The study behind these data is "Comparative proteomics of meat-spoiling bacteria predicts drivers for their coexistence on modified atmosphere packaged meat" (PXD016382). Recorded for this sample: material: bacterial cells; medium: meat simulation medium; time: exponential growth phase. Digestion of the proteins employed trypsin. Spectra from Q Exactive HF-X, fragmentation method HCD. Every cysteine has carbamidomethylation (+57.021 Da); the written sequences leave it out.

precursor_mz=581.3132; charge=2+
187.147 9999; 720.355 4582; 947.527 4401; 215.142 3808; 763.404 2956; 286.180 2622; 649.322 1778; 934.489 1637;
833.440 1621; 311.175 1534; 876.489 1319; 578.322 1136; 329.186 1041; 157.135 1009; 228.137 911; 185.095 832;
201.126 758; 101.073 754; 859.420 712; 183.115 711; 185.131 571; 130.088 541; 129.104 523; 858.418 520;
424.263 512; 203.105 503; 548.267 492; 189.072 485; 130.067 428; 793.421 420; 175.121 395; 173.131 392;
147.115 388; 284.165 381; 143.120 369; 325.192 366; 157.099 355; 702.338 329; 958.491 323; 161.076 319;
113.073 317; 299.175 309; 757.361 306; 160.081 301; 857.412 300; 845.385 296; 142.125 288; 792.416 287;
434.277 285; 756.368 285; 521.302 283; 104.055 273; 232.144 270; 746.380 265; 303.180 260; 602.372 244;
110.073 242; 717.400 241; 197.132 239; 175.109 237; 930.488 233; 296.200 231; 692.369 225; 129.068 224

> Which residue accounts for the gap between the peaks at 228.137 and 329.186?
Measured gap 101.049 versus residue mass 101.048: a match to threonine (T).

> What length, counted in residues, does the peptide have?
Number of residues: 12.

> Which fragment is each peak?
101.073 → a2
104.055 → imm. M
129.068 → b2
175.121 → y1
228.137 → b3
232.144 → y2
303.180 → y3
311.175 → b4-H2O
329.186 → b4
424.263 → b5-H2O
548.267 → y5
649.322 → y6
702.338 → y7-H2O
720.355 → y7
833.440 → y8
930.488 → b10
934.489 → y9

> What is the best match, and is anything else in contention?
* GAVTIATNMAGR, 0.99
Apparently also in the isolation window: TIAINAGSSSLK, charge 2, m/z 581.34; its peaks: y1 147.115, b2 215.142, b3 286.180, y5 521.302, y6 578.322, y8 763.404, y9 876.489, y10 947.527